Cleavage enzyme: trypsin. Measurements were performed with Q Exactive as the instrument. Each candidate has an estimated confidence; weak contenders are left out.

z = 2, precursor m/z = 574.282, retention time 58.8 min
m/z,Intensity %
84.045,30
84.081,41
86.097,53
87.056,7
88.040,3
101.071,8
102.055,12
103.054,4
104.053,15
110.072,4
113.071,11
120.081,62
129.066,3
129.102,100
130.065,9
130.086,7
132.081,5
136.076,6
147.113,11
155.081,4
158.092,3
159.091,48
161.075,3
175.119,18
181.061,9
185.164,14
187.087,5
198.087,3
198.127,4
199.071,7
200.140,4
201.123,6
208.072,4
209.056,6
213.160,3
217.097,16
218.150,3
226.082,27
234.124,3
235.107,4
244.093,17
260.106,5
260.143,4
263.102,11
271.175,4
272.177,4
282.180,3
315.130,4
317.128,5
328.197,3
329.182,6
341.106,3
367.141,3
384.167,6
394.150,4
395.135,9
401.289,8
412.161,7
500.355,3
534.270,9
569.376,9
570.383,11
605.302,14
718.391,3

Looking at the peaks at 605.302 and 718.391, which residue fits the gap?
Peak-to-peak difference 113.089; matches leucine or isoleucine (L/I), residue mass 113.084.

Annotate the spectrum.
147.113 (y1), 218.150 (y2), 534.270 (y5), 605.302 (y6), 718.391 (y7), 244.093 (b2), 129.102 (y1-H2O), 130.086 (y1-NH3), 200.140 (y2-H2O), 201.123 (y2-NH3), 328.197 (y3-H2O), 329.182 (y3-NH3), 226.082 (b2-H2O), 412.161 (b3-H2O), 102.055 (a1), 260.106 (AGM internal), 317.128 (GMQ internal), 84.045 (imm(E-H2O)), 84.081 (imm(K-NH3)), 86.097 (imm(L/I)), 87.056 (imm(N)), 101.071 (imm(Q)), 104.053 (imm(M)), 159.091 (imm(W))

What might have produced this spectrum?
ENWLAGMQAK
How sure: 99%

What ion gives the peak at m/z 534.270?
m/z 534.270 corresponds to y5, i.e. the last 5 residues (GMQAK), charge 1+.